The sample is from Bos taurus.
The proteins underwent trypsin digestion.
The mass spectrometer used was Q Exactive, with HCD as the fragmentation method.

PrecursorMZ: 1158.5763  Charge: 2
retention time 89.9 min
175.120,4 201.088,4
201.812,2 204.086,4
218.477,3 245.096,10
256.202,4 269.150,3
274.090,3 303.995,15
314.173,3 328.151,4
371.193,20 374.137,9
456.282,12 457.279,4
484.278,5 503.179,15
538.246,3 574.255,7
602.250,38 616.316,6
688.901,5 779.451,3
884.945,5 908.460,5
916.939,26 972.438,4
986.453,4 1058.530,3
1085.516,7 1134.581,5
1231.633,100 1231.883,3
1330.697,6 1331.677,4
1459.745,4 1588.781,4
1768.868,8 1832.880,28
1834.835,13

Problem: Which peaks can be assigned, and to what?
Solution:
175.120: y1+
201.088: b2+
245.096: internal PM[Oxidation]
314.173: b3+
371.193: b4+
374.137: internal PM[Oxidation]E
456.282: a5+
484.278: b5+
503.179: internal PM[Oxidation]EE
602.250: internal PM[Oxidation]EEV
616.316: y10++
779.451: y6+
884.945: y15-CH4SO++
916.939: y15++
986.453: b9+
1058.530: y18++
1085.516: b10+
1134.581: y9+
1231.633: y10+
1330.697: y11+
1459.745: y12+
1588.781: y13+
1768.868: y15-CH4SO+
1832.880: y15+

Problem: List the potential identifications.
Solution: AELGIPM[Oxidation]EEVPPEEINYLTR
Match confidence: confident

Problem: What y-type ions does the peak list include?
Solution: y1, y6, y9, y10, y11, y12, y13, y15 and y18.

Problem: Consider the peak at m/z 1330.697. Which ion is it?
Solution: mz=1330.697; ion=y11+; description=the last 11 residues (VPPEEINYLTR), charge 1+

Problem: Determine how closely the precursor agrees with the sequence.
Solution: theoretical_mz=1158.5750; error=+1.1 ppm.

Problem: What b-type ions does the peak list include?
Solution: b2, b3, b4, b5, b9 and b10.